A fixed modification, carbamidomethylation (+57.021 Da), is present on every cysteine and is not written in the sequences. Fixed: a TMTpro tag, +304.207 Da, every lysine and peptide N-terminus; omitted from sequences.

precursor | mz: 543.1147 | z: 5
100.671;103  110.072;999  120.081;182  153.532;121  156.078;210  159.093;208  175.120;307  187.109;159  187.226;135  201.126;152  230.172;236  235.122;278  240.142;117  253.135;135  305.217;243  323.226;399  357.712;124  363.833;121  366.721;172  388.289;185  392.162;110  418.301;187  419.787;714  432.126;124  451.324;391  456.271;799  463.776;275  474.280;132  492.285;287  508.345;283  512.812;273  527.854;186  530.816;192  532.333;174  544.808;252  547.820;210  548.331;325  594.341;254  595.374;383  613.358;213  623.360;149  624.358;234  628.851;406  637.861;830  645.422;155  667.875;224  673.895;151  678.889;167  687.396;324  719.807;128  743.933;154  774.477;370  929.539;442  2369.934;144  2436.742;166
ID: NSDRTPLVSVLLEGPPHSGK
Reliability: very high
Also possible: none
Chemical formula: C107[13C]14H201N29[15N]4O36
Precursor error: +4.0 ppm
Bond coverage: 11 of 19
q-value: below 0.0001
Protein's organism: Mus musculus
Order taken from the database: N1-L7, L12-E13
Ion assignments: 110.072 imm. H; 637.861 b9++; 628.851 b9-H2O++; 451.324 y1; 595.374 y3; 687.396 b10++; 492.285 y7++; 508.345 y2; 463.776 y6++; 594.341 b8++; 544.808 b7++; 305.217 cleaved tag; 613.358 y9++; 366.721 y4++; 678.889 b10-NH3++; 743.933 b11++; 357.712 y4-H2O++

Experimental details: The biological material was derived from Mus musculus. The sample: material: medial prefrontal cortex. The digest was prepared with trypsin. The mass spectrometer was Orbitrap Fusion Lumos.